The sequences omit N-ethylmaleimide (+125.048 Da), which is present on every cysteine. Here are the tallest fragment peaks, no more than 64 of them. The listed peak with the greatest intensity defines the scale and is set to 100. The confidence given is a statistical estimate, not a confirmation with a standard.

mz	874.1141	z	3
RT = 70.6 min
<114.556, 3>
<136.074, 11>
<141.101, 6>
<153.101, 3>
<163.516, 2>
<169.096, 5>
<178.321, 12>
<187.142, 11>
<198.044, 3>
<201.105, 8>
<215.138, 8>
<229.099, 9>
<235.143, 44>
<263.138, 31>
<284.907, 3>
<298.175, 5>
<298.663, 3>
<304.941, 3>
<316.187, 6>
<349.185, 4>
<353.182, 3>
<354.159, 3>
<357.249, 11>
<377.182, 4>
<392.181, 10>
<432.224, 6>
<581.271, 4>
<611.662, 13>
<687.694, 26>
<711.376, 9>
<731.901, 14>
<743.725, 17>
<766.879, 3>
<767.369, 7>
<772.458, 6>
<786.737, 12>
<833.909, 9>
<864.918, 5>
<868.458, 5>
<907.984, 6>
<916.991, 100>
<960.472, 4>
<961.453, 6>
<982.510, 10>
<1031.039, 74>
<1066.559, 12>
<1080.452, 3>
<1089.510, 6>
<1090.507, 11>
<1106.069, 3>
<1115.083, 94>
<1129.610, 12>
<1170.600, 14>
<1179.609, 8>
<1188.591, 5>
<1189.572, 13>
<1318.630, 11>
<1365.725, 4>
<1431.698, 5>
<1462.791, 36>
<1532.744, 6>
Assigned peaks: Y immonium (136.07), internal PA-CO (141.10), internal PA (169.10), internal PM-CO (201.11), internal PM (229.10), a2+ (235.14), b2+ (263.14), y3+ (357.25), b3+ (392.18), y14++ (731.90), y22+++ (743.73), y8+ (772.46), y23+++ (786.74), y17++ (868.46), y18-H2O++ (907.98), y18++ (916.99), y19++ (982.51), y20++ (1031.04), y21++ (1066.56), y22-H2O++ (1106.07), y22++ (1115.08), y11+ (1129.61), y23-H2O++ (1170.60), y23++ (1179.61), y13+ (1365.73), y14+ (1462.79)
Leading candidate: YVEPAPMPSSVPHVDELGVTSAPLK
Est. probability: 0.99
Not ruled out: none close
Calculated monoisotopic mass: 2619.3254 Da; Precursor mass error: -1.9 ppm; Explained intensity: 71%; Cleavages seen: 12 of 24; Taxon: Rhodotorula toruloides; Neutral mass: 2619.320 Da

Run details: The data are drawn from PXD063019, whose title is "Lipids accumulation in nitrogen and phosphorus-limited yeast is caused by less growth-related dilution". Organisms in this study: Yarrowia lipolytica and Rhodotorula toruloides. Conditions of this sample: strain: IFO0880; material: cells; method: label-free data-dependent acquisition, Orbitrap Fusion Lumos. Protease: trypsin. These are HCD spectra.